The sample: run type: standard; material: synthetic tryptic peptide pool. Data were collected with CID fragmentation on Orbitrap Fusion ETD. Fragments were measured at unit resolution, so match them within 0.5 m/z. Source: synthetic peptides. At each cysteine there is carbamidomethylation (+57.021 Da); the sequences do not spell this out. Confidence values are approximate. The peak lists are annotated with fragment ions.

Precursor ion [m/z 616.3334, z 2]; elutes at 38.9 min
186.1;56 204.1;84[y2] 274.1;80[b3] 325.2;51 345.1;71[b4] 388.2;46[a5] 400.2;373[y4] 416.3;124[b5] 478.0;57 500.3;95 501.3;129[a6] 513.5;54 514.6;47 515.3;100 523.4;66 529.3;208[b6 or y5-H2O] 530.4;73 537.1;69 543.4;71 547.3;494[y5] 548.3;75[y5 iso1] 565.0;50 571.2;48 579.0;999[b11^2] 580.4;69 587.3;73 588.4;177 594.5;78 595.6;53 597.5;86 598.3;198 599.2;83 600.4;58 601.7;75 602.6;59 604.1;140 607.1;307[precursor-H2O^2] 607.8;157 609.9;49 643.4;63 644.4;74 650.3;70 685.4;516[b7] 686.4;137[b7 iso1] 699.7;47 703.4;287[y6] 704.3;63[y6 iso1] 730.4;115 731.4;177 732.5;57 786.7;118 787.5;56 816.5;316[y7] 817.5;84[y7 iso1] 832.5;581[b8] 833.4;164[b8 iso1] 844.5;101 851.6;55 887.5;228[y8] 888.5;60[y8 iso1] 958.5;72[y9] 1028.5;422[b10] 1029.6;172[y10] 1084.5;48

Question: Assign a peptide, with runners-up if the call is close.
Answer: MAAAALRFPVQG - 99%

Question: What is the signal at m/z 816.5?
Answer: The ion y7 gives the peak at m/z 816.5; it corresponds to the last 7 residues (LRFPVQG), charge 1+.